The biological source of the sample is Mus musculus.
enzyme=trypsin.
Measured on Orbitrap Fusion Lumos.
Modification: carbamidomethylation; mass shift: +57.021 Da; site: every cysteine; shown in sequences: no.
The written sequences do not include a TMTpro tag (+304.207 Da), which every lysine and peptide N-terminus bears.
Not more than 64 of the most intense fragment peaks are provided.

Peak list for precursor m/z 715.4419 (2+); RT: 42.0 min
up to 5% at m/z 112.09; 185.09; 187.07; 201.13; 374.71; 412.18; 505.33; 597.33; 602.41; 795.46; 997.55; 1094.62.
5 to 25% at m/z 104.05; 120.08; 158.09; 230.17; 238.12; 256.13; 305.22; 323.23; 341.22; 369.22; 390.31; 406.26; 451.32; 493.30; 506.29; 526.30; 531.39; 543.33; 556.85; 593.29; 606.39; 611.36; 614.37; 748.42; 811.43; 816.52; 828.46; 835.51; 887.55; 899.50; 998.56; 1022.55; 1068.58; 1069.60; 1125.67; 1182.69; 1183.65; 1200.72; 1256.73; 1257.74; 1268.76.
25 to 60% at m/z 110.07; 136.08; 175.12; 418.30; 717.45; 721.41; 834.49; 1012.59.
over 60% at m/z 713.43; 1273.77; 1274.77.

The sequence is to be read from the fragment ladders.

Precursor at m/z 715.4419 and 2+, hence neutral mass 1428.869 Da.

The y series goes from the C-terminus, and its starting value is water plus a proton (19.018):
y1 175.12: +156.10 = R
y? 543.33: +368.21 = an unresolved gap
y? 614.37: +71.04 = A
y? 713.43: +99.06 = V
y? 828.46: +115.03 = D
y? 899.50: +71.04 = A
y? 1012.59: +113.09 = L/I
Step from the last y ion to MH+: 417.29 = L/I with the terminal +304.21

b series, N-terminal end first, starting from the mass of a proton (1.007):
b1 418.30: +417.29 = L/I with the terminal +304.21
b2 531.39: +113.09 = L/I
b? 717.45: +186.06 = possibly W, or A + D, or E + G (order not shown)
b? 816.52: +99.07 = V
b? 887.55: +71.03 = A

What the steps support is LLADVA[368.21]R; they leave the rest open. L = Leu or Ile.

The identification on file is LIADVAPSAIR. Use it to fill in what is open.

The gap of 368.21 is PSAI, calculated 368.206.
Calculated mass 1428.863 Da; observed 1428.869 Da.

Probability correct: 0.99
Ion assignments: imm R-NH3 (112.09); y1-NH3 (158.09); y1 (175.12); internal APS-H2O (238.12); internal APS (256.13); whole tag (305.22); internal PSAI (369.22); a1 (390.31); b1 (418.30); y5-NH3 (526.30); b2 (531.39); y5 (543.33); y6 (614.37); y7 (713.43); b4 (717.45); y8-NH3 (811.43); b5 (816.52); y8 (828.46); b6 (887.55); y9 (899.50); y10 (1012.59)